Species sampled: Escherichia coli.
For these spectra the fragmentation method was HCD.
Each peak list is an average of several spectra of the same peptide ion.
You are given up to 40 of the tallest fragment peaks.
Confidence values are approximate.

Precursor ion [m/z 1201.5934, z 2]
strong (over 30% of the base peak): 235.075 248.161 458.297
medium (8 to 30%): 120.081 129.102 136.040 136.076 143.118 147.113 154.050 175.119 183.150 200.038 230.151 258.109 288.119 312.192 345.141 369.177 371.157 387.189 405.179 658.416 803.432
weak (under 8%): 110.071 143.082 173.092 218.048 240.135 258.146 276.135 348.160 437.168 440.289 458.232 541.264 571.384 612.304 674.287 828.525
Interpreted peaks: 147.113 = y1 +K | 248.161 = y2 +T | 458.297 = y4 +PI | 571.384 = y5 +I | 658.416 = y6 +S | 828.525 = y8 +GI | 235.075 = b2 +SM[+15.9949] | 348.160 = b3 +I | 405.179 = b4 +G | 129.102 = y1-H2O | 230.151 = y2-H2O | 440.289 = y4-H2O | 674.287 = b7-H2O | 240.135 = internal GIS-H2O | 258.109 = internal QE | 258.146 = internal GIS | 276.135 = internal FQ | 288.119 = internal TDA | 312.192 = internal PIT | 345.141 = internal GTDA | 387.189 = internal IGTD | 437.168 = internal DTYG | 120.081 = Imm-F | 136.076 = Imm-Y
Likeliest peptide: SM[+15.9949]IGTDAFQEVDTYGISIPITK (fairly confident)
Formula: C106H168N24O37S; Monoisotopic mass: 2401.1723 Da; Backbone bonds with an ion: 9 of 21; Organism: Escherichia coli